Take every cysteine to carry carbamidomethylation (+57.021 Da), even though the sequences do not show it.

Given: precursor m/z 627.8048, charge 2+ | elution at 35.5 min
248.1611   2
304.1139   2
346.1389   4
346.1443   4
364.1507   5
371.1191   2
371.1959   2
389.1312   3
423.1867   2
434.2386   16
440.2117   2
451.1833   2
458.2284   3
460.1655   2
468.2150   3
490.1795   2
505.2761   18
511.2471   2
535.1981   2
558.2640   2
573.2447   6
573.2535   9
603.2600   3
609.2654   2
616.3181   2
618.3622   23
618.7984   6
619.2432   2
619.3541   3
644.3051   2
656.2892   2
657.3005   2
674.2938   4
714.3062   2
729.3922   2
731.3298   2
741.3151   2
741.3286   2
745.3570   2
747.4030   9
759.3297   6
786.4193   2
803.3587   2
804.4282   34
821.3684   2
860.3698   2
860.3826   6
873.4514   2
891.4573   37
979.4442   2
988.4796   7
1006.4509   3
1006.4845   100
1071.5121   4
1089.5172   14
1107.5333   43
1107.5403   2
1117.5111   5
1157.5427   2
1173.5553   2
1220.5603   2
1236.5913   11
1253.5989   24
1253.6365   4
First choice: FTDSGELAWTK
Est. probability: 0.99
Mods: none | Formula: C57H83N13O19 | Calculated monoisotopic mass: 1253.5928 Da | Intensity explained: 70% | Bond coverage: 9 of 10 | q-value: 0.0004 | Peptide ends: one end was not made by the enzyme
Annotation:
y2 248.1611
int(TDS) 304.1139
b3-H2O 346.1389
b3 364.1507
int(GELA) 371.1959
int(DSGE) 389.1312
a4 423.1867
y3 434.2386
b4 451.1833
y4 505.2761
y5 618.3622
precursor-H2O^2 618.7984
y6-H2O 729.3922
y6 747.4030
y7-H2O 786.4193
b8-H2O 803.3587
y7 804.4282
b8 821.3684
y8-H2O 873.4514
y8 891.4573
y9-H2O 988.4796
y9 1006.4845
y10-H2O 1089.5172
y10 1107.5333

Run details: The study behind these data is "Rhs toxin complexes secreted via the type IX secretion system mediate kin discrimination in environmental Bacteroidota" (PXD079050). This one is from Chryseobacterium nematophagum. The sample: material: culture supernatant (secreted proteins); genotype: wild type; time: overnight culture; extract: TCA precipitation. Proteolysis was carried out with trypsin. These spectra were measured on timsTOF HT.